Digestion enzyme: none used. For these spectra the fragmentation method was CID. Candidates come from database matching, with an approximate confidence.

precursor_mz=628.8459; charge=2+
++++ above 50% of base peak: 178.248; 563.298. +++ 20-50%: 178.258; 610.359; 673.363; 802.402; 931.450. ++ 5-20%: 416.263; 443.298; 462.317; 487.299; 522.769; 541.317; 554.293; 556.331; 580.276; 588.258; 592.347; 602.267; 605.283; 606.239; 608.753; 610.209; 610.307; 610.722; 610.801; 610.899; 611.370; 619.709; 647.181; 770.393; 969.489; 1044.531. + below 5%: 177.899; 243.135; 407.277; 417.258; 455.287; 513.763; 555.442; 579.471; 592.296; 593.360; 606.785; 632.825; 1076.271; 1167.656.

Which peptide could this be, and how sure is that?
VLLEEGEAQRL (very strong)

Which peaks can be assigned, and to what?
416.263: y3, 487.299: y4, 673.363: y6, 802.402: y7, 931.450: y8, 1044.531: y9, 522.769: y9^2, 455.287: b4, 770.393: b7, 969.489: b9, 563.298: b10^2, 513.763: y9-H2O^2, 554.293: b10-H2O^2

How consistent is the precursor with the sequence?
A theoretical m/z of 628.8459 puts the error at 0.0 ppm.

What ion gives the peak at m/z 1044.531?
That's y9 at m/z 1044.531, in other words the last 9 residues (LEEGEAQRL), charge 1+.